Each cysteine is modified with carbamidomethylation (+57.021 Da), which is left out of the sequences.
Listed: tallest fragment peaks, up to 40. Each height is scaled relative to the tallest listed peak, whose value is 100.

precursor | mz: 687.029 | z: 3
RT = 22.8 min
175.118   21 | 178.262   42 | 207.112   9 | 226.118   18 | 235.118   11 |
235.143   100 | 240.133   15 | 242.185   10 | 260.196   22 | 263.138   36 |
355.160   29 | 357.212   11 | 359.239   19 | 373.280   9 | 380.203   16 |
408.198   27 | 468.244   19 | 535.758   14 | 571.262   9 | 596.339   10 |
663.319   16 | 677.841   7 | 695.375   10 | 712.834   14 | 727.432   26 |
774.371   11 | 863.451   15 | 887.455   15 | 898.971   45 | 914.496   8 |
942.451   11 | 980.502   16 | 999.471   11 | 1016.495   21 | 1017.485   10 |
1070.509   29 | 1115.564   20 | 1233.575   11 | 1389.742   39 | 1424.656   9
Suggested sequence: VYAGAAHPHTAQQPQELKI - fairly confident
Molecular formula: C92H143N27O27 | Share of listed intensity explained: 54% | Bonds covered: 7 of 18 | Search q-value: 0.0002 | Observed mass: 2058.065 Da | Order taken from the database: G4-H7, P8-Q13, P14-E16, K18-I19
Fragment assignments: int. QP at 226.118, int. HP at 235.118, a2 at 235.143, y2-H2O at 242.185, y2 at 260.196, b2 at 263.138, int. PQE at 355.160, y3 at 373.280, int. PQEL at 468.244, int. PQELK at 596.339, int. PHTAQQ at 663.319, y12^2 at 695.375, y6 at 727.432, y16^2 at 863.451, y17^2 at 898.971, y18^2 at 980.502, y12 at 1389.742

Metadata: Proteins were proteolysed with trypsin. Acquisition: HCD on Orbitrap Fusion Lumos.